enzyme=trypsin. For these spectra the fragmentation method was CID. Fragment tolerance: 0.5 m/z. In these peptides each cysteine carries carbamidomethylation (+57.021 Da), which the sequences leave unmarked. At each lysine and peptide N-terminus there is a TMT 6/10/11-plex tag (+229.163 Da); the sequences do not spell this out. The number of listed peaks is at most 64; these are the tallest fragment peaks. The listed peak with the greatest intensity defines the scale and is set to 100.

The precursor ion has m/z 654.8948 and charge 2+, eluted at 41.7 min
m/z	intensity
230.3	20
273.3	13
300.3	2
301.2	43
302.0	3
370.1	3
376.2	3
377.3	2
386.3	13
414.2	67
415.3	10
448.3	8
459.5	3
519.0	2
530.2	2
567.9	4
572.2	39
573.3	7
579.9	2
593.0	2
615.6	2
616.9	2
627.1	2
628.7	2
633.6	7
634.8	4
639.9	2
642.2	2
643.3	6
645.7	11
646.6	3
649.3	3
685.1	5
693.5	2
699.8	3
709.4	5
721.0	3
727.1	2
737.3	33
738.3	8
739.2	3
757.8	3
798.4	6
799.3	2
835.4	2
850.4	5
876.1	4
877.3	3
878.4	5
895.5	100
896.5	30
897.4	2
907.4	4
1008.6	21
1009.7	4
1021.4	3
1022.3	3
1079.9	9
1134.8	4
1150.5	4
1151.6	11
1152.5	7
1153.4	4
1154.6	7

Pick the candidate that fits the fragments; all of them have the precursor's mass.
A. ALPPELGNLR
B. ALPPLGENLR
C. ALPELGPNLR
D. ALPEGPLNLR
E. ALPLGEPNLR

The answer is A.

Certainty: 0.99
Annotation: 572.2: y5; 798.4: y7; 895.5: y8; 448.3: y8²⁺; 1008.6: y9; 301.2: b1; 414.2: b2; 737.3: b5; 850.4: b6; 907.4: b7; 1021.4: b8; 878.4: y8-NH3; 273.3: a1; 386.3: a2; 709.4: a5; 645.7: prec-H2O²⁺; 415.3: b2+i; 573.3: y5+i; 738.3: b5+i; 799.3: y7+i; 896.5: y8+i; 1009.7: y9+i; 1022.3: b8+i